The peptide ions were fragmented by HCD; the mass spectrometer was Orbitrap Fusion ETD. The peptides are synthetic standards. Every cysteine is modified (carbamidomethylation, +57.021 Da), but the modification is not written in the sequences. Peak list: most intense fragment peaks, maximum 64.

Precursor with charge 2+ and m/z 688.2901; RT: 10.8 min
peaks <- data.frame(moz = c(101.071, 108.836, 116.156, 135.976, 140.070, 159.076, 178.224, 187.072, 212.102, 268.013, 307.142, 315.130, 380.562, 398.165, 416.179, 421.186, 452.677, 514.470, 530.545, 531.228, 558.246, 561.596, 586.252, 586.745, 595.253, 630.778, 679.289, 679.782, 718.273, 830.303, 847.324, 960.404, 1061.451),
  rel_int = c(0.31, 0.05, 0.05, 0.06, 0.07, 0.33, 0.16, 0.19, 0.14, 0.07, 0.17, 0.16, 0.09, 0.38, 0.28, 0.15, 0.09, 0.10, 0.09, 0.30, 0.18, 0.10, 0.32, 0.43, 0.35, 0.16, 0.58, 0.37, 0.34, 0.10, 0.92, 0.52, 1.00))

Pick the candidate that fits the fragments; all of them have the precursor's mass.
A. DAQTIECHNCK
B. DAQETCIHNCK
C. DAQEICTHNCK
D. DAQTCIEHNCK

A

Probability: 99%
Peaks accounted for:
ion	m/z
y8	1061.451
y6	847.324
parent-18^2+	679.289
y7	960.404
y9-17^2+	586.745
b4-18	398.165
parent-17^2+	679.782
y9^2+	595.253
y5	718.273
a2	159.076
y9-18^2+	586.252
imm(Q)	101.071
y8^2+	531.228
b4	416.179
b2	187.072
y4	558.246
y2	307.142
y10^2+	630.778
b3	315.130
y3	421.186
y6-17	830.303